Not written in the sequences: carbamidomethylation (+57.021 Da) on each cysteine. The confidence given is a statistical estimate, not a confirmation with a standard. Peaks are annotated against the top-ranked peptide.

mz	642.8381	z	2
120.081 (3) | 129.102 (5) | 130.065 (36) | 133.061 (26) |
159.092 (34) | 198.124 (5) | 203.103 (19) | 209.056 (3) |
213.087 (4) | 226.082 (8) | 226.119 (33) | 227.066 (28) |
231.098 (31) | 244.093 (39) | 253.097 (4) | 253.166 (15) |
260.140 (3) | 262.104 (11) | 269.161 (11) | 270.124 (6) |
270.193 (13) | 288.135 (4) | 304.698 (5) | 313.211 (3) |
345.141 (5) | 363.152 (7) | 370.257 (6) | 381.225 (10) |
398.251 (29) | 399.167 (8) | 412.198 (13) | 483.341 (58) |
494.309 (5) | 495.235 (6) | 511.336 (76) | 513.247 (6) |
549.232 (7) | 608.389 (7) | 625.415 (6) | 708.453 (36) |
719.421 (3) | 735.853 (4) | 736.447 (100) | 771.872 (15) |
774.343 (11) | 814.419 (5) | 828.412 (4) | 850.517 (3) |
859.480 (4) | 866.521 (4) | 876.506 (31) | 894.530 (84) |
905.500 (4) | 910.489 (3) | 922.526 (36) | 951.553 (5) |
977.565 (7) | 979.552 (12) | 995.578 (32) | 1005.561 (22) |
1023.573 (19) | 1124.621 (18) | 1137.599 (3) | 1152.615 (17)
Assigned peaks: 133.06 is y1 +N, 262.10 is y2 +E, 363.15 is y3 +T, 549.23 is y4 +W, 774.34 is y6 +PQ, 270.19 is b2 +LR, 398.25 is b3 +Q, 511.34 is b4 +L, 608.39 is b5 +P, 304.70 is b5 2+, 736.45 is b6 +Q, 922.53 is b7 +W, 1023.57 is b8 +T, 1152.62 is b9 +E, 244.09 is y2-H2O, 345.14 is y3-H2O, 253.17 is b2-NH3, 381.23 is b3-NH3, 494.31 is b4-NH3, 719.42 is b6-NH3, 905.50 is b7-NH3, 1005.56 is b8-H2O, 370.26 is a3, 483.34 is a4, 708.45 is a6, 894.53 is a7, 995.58 is a8, 1124.62 is a9, 198.12 is internal-PQ-CO, 203.10 is internal-TE-CO, 213.09 is internal-TE-H2O, 226.12 is internal-PQ, 231.10 is internal-TE, 260.14 is internal-WT-CO, 270.12 is internal-WT-H2O, 288.14 is internal-WT, 412.20 is internal-PQW, 513.25 is internal-PQWT, 159.09 is immonium W
Call: LRQLPQWTEN [0.99]
Mods: none; Theoretical neutral mass: 1283.6622 Da; Bonds covered: 8 of 9; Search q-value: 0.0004; Protein: Vitellogenin-6 (vit-6, P18948); Neutral mass: 1283.662 Da; Cleavage: one end was not made by the enzyme; Residues whose order the peaks leave open: L1-R2

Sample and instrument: The sample was obtained from Caenorhabditis elegans. Sample details: strain: syp-4::ha(ie29); gfp::cosa-1(meIs8); genotype: HA-tagged SYP-4, GFP-tagged COSA-1; material: meiotic nuclei from germline; time: young adult (48 hours after L1); medium: peptone-enriched nematode growth medium with E. coli OP50; treatment: bait: anti-HA antibody (SYP-4::HA); extract: anti-HA immunoprecipitation, in-gel digestion. Digested with chymotrypsin.